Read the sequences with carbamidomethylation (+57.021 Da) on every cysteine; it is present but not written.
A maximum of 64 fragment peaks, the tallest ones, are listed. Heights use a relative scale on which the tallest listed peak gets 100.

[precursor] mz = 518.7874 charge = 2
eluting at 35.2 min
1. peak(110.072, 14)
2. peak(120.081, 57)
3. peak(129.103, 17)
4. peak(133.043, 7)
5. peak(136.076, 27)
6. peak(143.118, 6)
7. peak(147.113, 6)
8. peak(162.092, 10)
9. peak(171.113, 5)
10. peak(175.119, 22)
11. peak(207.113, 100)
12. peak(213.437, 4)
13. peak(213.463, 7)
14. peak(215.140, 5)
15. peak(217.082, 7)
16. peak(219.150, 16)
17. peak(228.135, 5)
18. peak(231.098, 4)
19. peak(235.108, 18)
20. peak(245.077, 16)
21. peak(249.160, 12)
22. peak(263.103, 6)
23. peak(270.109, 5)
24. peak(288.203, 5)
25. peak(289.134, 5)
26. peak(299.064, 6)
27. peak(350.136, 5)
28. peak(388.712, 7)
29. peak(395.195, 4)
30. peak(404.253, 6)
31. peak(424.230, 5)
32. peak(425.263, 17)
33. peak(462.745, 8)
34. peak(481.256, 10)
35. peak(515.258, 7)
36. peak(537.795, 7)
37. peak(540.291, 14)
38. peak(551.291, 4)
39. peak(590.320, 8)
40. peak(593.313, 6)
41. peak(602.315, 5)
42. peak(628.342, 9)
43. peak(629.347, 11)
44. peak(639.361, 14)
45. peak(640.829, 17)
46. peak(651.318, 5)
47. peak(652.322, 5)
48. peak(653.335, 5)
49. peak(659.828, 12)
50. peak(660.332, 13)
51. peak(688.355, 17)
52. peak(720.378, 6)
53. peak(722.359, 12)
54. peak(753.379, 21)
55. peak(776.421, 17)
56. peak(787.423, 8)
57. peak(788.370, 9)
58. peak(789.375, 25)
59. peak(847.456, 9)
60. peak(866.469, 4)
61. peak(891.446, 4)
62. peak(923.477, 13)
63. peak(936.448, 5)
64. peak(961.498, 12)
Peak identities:
y1-H2O	129.103
immonium Y	136.076
a2	143.118
y1	147.113
b2	171.113
y4	404.253
y6	590.320
y7	753.379
y8	866.469
y9	923.477
Assignment: LGIYADVGTK, 0.90
Molecular formula: C47H77N11O15
Monoisotopic mass: 1035.5601 Da
Precursor mass error: +0.2 ppm
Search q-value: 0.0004
Organism: Danio rerio
Order not shown by the fragments: A5-D6, V7-T9

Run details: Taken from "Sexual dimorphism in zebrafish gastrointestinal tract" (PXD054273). Sample species: Danio rerio. Digest: trypsin. Fragmentation was carried out by HCD, with Q Exactive HF as the instrument.